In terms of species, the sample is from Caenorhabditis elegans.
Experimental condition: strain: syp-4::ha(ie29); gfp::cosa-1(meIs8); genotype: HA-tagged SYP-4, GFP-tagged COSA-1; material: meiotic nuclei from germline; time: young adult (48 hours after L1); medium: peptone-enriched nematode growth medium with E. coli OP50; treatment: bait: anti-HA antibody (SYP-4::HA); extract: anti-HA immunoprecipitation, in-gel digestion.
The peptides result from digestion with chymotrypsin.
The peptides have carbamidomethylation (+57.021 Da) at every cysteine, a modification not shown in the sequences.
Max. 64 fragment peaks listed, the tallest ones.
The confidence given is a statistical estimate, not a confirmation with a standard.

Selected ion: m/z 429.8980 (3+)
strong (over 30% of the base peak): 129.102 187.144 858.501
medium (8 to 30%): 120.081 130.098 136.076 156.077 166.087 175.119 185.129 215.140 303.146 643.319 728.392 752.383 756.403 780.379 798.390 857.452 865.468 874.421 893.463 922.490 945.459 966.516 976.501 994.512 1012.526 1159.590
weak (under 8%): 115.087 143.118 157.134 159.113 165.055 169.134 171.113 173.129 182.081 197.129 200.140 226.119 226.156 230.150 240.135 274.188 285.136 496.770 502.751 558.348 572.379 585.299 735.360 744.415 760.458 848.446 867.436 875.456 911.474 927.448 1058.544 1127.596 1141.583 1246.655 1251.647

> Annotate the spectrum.
- y1 +F, 166.087
- y2 +H, 303.146
- y7, 874.421
- y8 +A, 945.459
- y9 +I, 1058.544
- y10 +T, 1159.590
- b2 +KT, 230.150
- y2-H2O, 285.136
- y8-H2O, 927.448
- y10-H2O, 1141.583
- immonium F, 120.081

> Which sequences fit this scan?
KTIAKRDGDHF
Estimated confidence: 99%
Alternatives: none in contention

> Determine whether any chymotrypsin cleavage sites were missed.
No.

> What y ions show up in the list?
y1, y2, y7, y8, y9 and y10.

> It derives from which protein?
Short/branched chain specific acyl-CoA dehydrogenase, mitochondrial (acdh-1, H2KZG6), residues 180 to 190.

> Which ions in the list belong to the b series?
b2.